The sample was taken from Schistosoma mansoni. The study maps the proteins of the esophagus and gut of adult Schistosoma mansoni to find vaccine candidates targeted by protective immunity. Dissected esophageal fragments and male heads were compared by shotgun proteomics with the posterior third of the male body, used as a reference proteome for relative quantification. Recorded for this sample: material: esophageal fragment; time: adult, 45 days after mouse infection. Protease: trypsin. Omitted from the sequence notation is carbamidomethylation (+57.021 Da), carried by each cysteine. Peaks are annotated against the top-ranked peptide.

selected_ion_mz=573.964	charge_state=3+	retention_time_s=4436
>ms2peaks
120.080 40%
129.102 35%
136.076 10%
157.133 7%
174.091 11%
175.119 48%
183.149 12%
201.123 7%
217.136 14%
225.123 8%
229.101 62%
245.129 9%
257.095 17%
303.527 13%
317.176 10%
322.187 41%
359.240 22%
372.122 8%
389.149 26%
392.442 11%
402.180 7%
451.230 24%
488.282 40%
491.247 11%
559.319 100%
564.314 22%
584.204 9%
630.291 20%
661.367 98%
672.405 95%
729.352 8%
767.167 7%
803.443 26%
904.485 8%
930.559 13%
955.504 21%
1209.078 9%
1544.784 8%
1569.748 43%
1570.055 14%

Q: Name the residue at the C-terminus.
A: That is arginine (R).

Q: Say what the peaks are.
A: 175.119 (y1), 359.240 (y3), 488.282 (y4), 559.319 (y5), 672.405 (y6), 803.443 (y7), 904.485 (y8), 402.180 (b3), 630.291 (b5), 729.352 (b6), 225.123 (b2-NH3), 389.149 (internal CID)

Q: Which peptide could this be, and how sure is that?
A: {"IQCIDVSTMLAEAIR": 0.99}